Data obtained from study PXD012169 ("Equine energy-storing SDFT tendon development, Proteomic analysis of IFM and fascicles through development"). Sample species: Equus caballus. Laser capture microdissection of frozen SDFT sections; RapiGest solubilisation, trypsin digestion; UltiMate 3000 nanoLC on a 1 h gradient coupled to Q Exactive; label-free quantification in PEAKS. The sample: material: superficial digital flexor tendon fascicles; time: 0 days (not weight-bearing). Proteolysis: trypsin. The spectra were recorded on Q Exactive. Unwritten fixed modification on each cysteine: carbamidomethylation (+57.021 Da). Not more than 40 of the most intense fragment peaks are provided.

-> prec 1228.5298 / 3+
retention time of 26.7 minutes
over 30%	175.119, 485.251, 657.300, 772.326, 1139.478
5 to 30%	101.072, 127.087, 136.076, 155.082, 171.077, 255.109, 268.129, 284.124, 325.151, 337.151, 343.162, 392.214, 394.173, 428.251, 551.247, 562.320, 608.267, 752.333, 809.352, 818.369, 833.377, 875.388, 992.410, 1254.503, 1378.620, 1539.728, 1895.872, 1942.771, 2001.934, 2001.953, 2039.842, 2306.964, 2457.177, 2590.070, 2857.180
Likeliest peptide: GSQGSQGPAGPP[Oxidation]GP[Oxidation]P[Oxidation]GP[Oxidation]PGPP[Oxidation]GPSGGGYDFGYDGDFYR
Confidence: very low
Runners-up: GSQGSQGPAGP[Oxidation]PGP[Oxidation]P[Oxidation]GPP[Oxidation]GPP[Oxidation]GPSGGGYDFGYDGDFYR (very low); GSQGSQGPAGP[Oxidation]P[Oxidation]GPP[Oxidation]GP[Oxidation]PGPP[Oxidation]GPSGGGYDFGYDGDFYR (very low); GSQGSQGPAGP[Oxidation]PGPP[Oxidation]GP[Oxidation]P[Oxidation]GPP[Oxidation]GPSGGGYDFGYDGDFYR (very low)
Observed mass: 3682.568 Da
What each peak is (top candidate):
175.119 → y1 +R
485.251 → y3 +FY
657.300 → y5 +GD
772.326 → y6 +D
992.410 → y8 +GY
1139.478 → y9 +F
1254.503 → y10 +D
1942.771 → y18
2039.842 → y19 +P
2306.964 → y22 +P[Oxidation]PG
2590.070 → y25 +P[Oxidation]P[Oxidation]G
2857.180 → y28 +PP[Oxidation]G
255.109 → b3-H2O
752.333 → b9-H2O
809.352 → b10-H2O
127.087 → internal GP-CO
155.082 → internal GP
171.077 → internal P[Oxidation]G
268.129 → internal GPP[Oxidation]
284.124 → internal P[Oxidation]GP[Oxidation]
325.151 → internal GPP[Oxidation]G
551.247 → internal PP[Oxidation]GP[Oxidation]P[Oxidation]G
101.072 → imm. Q
136.076 → imm. Y